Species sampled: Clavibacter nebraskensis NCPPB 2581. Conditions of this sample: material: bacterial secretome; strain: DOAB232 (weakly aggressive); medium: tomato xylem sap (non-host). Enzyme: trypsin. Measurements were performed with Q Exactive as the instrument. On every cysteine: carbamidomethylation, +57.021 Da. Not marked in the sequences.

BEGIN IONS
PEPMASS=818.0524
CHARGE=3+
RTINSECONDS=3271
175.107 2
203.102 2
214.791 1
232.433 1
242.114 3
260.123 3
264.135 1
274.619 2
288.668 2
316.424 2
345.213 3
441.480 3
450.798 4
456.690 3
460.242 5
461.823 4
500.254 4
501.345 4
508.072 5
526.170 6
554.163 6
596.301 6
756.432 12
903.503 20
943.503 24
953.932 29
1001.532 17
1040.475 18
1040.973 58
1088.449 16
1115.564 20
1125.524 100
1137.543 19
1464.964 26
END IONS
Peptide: TTGISSAYWSFNPDSNNTGGLLK with a sodium ion in place of a proton (+21.982 Da) (unlocalised) (uncertain)
Assigned peaks: 175.107 [a2]; 203.102 [b2]; 242.114 [b3-H2O]; 260.123 [b3]; 460.242 [b5]; 903.503 [y9]; 1040.475 [y19++]; 1125.524 [y21++]; 1137.543 [y11]